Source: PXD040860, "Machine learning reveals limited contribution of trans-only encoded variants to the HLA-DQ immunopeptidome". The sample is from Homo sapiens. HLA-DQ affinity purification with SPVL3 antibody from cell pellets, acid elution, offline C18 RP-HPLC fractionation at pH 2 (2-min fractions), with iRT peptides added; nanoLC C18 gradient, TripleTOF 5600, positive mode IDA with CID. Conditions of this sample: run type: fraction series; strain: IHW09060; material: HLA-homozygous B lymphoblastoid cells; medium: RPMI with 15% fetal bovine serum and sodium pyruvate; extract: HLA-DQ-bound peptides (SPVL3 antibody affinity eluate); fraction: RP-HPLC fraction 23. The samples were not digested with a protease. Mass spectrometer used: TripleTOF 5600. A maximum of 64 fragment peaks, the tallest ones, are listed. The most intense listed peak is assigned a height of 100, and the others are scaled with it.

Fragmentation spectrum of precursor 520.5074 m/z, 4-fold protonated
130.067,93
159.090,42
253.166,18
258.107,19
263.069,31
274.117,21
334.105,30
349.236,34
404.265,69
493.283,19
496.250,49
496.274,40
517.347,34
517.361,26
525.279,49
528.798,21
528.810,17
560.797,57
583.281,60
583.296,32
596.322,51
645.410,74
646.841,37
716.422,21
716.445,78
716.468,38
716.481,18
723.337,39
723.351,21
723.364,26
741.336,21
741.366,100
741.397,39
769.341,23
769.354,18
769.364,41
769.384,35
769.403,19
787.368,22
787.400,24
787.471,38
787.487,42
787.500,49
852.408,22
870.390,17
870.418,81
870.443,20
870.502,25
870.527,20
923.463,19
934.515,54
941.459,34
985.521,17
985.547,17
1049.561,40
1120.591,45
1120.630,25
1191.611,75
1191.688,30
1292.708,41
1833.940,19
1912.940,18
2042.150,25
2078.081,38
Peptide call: EDLRSWTAADM(ox)AAQITKR
Match confidence: fairly confident, 90%
PTMs: oxidation on M11
Molecular formula: C87H143N27O30S
Monoisotopic mass: 2078.0215 Da
Intensity explained: 54%
Bonds covered: 10 of 17
Measured neutral mass: 2078.000 Da
Fragment matches:
- 159.09: Imm-W
- 258.11: AAD internal
- 263.07: DM(ox) internal
- 274.12: SW internal
- 334.11: ADM(ox) internal
- 404.27: y3
- 493.28: y9-CH4SO^2+
- 496.25: b4-H2O
- 517.35: y4
- 525.28: y9^2+
- 528.80: y10-CH4SO^2+
- 560.80: y10^2+
- 583.28: b5-H2O
- 596.32: y11^2+
- 645.41: y5
- 646.84: y12^2+
- 716.45: y6
- 769.36: b6-H2O
- 787.37: b6
- 787.47: y7
- 870.42: b7-H2O
- 870.53: y8-CH4SO
- 934.52: y8
- 941.46: b8-H2O
- 985.55: y9-CH4SO
- 1049.56: y9
- 1120.59: y10
- 1191.61: y11
- 1292.71: y12